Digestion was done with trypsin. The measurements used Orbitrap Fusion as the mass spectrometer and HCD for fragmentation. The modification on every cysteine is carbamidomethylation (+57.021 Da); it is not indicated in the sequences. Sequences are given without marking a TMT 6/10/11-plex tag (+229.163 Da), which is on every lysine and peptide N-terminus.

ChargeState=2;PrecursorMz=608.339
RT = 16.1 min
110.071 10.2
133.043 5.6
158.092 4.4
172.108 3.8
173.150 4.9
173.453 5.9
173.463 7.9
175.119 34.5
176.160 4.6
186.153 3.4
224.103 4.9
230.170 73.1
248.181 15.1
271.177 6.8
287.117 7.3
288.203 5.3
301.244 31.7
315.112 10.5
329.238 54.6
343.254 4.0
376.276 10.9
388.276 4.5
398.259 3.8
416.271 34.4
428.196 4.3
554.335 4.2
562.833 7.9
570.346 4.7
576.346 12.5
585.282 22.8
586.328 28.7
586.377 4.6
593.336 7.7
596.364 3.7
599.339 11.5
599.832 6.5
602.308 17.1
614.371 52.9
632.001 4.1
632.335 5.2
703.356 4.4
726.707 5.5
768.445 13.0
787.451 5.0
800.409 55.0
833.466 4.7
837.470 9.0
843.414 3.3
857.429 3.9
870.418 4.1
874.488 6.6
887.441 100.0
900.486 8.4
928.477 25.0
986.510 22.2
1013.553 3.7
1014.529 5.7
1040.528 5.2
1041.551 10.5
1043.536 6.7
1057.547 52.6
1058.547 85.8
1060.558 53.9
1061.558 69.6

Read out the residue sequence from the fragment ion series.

At charge 2+, a precursor m/z of 608.339 gives a neutral mass of 1214.663 Da.

y series (read from the C-terminus; start 19.018, water plus a proton):
y1 175.119: +156.101 = R
y2 288.203: +113.084 = L/I
y ion 602.308: +314.105 = an unassigned stretch
y ion 703.356: +101.048 = T
y ion 800.409: +97.053 = P
y ion 887.441: +87.032 = S
From the final y ion to the full peptide (MH+): 328.23 = V with the terminal +229.16

b series (read from the N-terminus; start 1.007, a proton):
b1 329.238: +328.231 = V with the terminal +229.16
b2 416.271: +87.033 = S
b4 614.371: +198.100 = maybe P + T; order not shown
b6 768.445: +154.074 = maybe G + P; order not shown
b7 928.477: +160.032 = C(+57.02)
b8 1041.551: +113.074 = L/I
From the final b ion to the full peptide (MH+, water subtracted): 156.11 = R

From these steps alone: VSPT<154.074>CLR. L is written for L/I.

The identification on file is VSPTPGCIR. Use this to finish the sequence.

The gap of 154.074 is PG, calculated 154.074.
Peptide mass: 1214.664 Da (calculated).

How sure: 99%
Marked peaks:
C(cam) immonium 133.043
y1-NH3 158.092
y1 175.119
intact tag 230.170
y2-NH3 271.177
y2 288.203
a1 301.244
internal PGC 315.112
b1 329.238
a2 388.276
b2-H2O 398.259
b2 416.271
internal PGCI 428.196
y5-NH3 585.282
a4 586.377
b4-H2O 596.364
precursor-H2O²⁺ 599.339
precursor-NH3²⁺ 599.832
y5 602.308
b4 614.371
y6 703.356
b6 768.445
y7 800.409
y8-NH3 870.418
y8 887.441
a7 900.486
b7 928.477
b8 1041.551